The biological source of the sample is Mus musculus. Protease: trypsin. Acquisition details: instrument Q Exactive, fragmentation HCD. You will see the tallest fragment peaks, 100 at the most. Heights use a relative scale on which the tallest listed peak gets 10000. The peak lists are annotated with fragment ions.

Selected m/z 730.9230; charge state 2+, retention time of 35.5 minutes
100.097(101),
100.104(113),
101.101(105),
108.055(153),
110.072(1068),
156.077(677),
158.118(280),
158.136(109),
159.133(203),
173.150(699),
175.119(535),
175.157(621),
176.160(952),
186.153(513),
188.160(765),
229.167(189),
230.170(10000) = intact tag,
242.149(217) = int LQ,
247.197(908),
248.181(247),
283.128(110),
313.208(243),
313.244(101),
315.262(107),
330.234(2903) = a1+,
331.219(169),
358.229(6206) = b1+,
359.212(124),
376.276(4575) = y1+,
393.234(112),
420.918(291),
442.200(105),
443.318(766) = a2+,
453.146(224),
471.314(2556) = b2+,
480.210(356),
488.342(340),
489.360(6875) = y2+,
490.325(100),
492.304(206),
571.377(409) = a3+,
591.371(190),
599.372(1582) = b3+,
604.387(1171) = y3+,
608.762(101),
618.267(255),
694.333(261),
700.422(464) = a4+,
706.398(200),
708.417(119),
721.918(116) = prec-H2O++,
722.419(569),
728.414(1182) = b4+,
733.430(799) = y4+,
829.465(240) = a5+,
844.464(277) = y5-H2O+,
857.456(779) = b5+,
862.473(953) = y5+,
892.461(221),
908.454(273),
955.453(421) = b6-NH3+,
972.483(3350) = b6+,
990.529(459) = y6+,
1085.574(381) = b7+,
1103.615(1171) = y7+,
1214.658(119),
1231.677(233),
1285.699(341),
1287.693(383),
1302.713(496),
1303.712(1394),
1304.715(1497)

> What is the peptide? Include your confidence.
(tmt)-QLQEEDLK(tmt), confident

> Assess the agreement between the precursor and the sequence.
Error in ppm: +1.8 (calculated m/z 730.9217).

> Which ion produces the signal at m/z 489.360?
The ion at m/z 489.360 is y2+, corresponding to the last 2 residues (LK), charge 1+.